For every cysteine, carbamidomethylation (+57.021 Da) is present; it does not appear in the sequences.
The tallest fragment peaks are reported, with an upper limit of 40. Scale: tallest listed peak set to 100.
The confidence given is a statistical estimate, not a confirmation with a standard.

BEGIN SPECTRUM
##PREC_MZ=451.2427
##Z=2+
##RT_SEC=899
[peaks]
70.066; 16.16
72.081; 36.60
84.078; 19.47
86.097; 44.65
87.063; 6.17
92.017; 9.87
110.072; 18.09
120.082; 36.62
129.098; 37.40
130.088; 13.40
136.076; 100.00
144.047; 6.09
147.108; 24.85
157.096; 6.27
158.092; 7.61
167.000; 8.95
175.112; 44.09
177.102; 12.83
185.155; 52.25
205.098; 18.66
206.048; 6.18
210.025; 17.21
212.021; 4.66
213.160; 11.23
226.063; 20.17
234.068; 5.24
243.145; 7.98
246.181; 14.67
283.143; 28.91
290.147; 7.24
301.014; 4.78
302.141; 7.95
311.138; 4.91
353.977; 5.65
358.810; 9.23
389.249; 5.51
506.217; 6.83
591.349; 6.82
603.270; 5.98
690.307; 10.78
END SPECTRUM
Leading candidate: YFTTNKK
Conf.: fair
Alternatives: none
Observed mass: 900.471 Da
Fragment annotation: 136.076 [imm(Y)] | 120.082 [imm(F)] | 283.143 [a2] | 130.088 [y1-NH3] | 591.349 [y5] | 389.249 [y3] | 311.138 [b2]

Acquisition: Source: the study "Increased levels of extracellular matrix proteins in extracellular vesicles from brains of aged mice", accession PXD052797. In terms of species, the sample is from Mus musculus. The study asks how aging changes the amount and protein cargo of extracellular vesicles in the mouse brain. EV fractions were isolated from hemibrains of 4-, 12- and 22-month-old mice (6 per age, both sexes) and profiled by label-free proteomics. The sample: strain: C57BL/6J; material: brain extracellular vesicles. Proteins were digested with trypsin. The peptides were measured on Q Exactive HF.